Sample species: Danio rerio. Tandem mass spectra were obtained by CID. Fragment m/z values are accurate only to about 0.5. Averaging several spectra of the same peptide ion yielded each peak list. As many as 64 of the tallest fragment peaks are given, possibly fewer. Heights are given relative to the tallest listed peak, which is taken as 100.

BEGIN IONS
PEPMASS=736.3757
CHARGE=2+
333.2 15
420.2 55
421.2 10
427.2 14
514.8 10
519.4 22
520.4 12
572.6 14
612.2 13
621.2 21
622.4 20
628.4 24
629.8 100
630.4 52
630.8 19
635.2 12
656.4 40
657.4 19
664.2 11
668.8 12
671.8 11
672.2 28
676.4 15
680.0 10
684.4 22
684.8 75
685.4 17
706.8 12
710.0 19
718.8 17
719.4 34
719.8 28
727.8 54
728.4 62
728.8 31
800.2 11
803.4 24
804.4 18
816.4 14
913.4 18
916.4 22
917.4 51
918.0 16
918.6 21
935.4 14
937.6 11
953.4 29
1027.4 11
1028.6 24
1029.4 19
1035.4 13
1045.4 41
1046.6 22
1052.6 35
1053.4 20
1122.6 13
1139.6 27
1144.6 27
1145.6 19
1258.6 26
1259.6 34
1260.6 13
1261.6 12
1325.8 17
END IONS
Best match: NVNVQNFHVSWK
Conf.: 99%
Next best: none
Modified residues: none
Elemental formula: C67H98N20O18
Theoretical neutral mass: 1470.7368 Da
Bond coverage: 9 of 11
Stretches of unproven order: N1-V2, W11-K12
Fragment ions: 333.2 [y2] | 420.2 [y3] | 421.2 [y3+i] | 427.2 [b4] | 519.4 [y4] | 629.8 [y10²⁺] | 656.4 [y5] | 657.4 [y5+i] | 803.4 [y6] | 816.4 [b7] | 917.4 [y7] | 935.4 [b8-H2O] | 953.4 [b8] | 1035.4 [b9-NH3] | 1045.4 [y8] | 1046.6 [y8+i] | 1052.6 [b9] | 1053.4 [b9+i] | 1122.6 [b10-NH3] | 1139.6 [b10] | 1144.6 [y9] | 1145.6 [y9+i] | 1258.6 [y10]